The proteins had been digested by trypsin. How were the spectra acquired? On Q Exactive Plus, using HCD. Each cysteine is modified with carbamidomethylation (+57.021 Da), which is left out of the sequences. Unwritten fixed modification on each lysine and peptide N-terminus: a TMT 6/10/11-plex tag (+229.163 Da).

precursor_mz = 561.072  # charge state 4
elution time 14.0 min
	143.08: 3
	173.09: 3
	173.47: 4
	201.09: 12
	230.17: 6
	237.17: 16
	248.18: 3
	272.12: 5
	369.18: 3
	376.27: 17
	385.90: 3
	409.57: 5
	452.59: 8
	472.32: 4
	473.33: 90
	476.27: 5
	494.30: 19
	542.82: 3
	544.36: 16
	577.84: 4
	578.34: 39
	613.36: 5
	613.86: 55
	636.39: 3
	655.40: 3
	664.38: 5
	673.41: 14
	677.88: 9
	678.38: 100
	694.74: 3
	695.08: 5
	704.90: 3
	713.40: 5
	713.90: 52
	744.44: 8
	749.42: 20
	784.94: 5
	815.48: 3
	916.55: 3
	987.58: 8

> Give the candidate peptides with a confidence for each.
KEEAAPAAEAAAEAPK
Estimated probability: 0.99

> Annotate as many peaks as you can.
376.27: y1
473.33: y2
237.17: y2²⁺
544.36: y3
673.41: y4
744.44: y5
815.48: y6
916.55: b4
987.58: b5
494.30: b5²⁺
542.82: b6²⁺
578.34: b7²⁺
613.86: b8²⁺
678.38: b9²⁺
713.90: b10²⁺
749.42: b11²⁺
784.94: b12²⁺
655.40: y4-H2O
704.90: b10-H2O²⁺
143.08: internal-AA
173.09: internal-EA-CO
201.09: internal-EA
272.12: internal-EAA
369.18: internal-EAAP
230.17: whole tag

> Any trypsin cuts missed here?
1, located after K1.

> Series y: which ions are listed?
y1, y2, y3, y4, y5 and y6.